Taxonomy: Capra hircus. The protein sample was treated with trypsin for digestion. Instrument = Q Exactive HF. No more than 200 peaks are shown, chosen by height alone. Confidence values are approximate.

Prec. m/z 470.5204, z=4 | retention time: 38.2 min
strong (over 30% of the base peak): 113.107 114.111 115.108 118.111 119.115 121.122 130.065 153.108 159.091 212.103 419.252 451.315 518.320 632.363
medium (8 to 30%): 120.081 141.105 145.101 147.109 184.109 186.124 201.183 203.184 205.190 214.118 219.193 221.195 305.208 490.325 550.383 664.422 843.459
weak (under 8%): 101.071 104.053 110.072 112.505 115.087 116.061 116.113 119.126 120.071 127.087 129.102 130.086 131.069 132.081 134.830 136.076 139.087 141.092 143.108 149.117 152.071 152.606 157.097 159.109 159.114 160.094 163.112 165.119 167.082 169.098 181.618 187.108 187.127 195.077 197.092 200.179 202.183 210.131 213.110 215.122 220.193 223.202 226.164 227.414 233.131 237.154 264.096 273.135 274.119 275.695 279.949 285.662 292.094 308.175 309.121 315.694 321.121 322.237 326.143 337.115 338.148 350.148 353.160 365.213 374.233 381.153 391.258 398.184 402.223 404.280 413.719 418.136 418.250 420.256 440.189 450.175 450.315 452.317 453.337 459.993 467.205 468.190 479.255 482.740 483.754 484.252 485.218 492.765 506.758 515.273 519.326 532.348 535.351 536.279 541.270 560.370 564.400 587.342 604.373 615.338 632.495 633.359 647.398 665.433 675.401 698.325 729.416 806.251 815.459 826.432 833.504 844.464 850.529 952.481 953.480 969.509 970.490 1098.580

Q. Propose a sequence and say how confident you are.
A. {"[iTRAQ8plex]-NVNPNWSVNVK[iTRAQ8plex]": "almost certain"}

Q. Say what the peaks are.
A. 113.107 reporter ion, 114.111 reporter ion, 115.108 reporter ion, 116.113 reporter ion, 118.111 reporter ion, 119.115 reporter ion, 121.122 reporter ion, 159.091 immonium W, 160.094 immonium W isotope, 226.164 y1^2, 275.695 y2^2, 326.143 internal NPN, 391.258 a1, 419.252 b1, 420.256 b1 isotope, 451.315 y1, 452.317 y1 isotope, 490.325 a2, 518.320 b2, 519.326 b2 isotope, 550.383 y2, 604.373 a3, 615.338 b3-NH3, 632.363 b3, 647.398 y3-NH3, 664.422 y3, 698.325 internal PNWSVN, 729.416 b4, 815.459 a5, 826.432 b5-NH3, 833.504 y5-NH3, 843.459 b5, 844.464 b5 isotope, 850.529 y5

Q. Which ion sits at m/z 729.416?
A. The ion b4 accounts for m/z 729.416: the first 4 residues (NVNP), charge 1+.

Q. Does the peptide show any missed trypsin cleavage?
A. It has none.

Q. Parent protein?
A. Serine/threonine-protein kinase DCLK1 (DCLK1, A0A452FQ44), residues 145 to 155; it is shared, with other genes numbering 2.